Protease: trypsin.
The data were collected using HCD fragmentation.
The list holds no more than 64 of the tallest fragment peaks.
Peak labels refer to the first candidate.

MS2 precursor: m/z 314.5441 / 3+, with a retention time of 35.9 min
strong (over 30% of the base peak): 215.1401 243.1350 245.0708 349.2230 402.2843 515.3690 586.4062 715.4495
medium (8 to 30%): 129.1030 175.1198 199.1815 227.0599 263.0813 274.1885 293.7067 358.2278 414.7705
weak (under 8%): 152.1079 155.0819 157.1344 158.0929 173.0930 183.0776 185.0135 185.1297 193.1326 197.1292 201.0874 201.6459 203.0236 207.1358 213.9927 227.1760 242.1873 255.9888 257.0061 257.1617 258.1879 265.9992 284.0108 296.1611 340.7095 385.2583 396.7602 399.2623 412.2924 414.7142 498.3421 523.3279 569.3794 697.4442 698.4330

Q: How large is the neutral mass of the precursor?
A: Mass (neutral) 940.610 Da, computed as (m/z − 1.00728) × 3.

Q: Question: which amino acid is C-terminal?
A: Arginine, i.e. R.

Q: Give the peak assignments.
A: 175.1198: y1 | 274.1885: y2 | 402.2843: y3 | 201.6459: y3^2 | 515.3690: y4 | 258.1879: y4^2 | 586.4062: y5 | 293.7067: y5^2 | 715.4495: y6 | 358.2278: y6^2 | 414.7705: y7^2 | 227.1760: b2 | 158.0929: y1-NH3 | 257.1617: y2-NH3 | 385.2583: y3-NH3 | 193.1326: y3-NH3^2 | 498.3421: y4-NH3 | 569.3794: y5-NH3 | 697.4442: y6-H2O | 349.2230: y6-H2O^2 | 199.1815: a2 | 157.1344: internal AL-CO | 173.0930: internal EA-CO | 183.0776: internal EA-H2O | 185.1297: internal AL | 201.0874: internal EA | 215.1401: internal LE-CO | 242.1873: internal LK | 243.1350: internal LE | 412.2924: internal ALKV

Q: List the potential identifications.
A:
  ILEALKVR, 0.99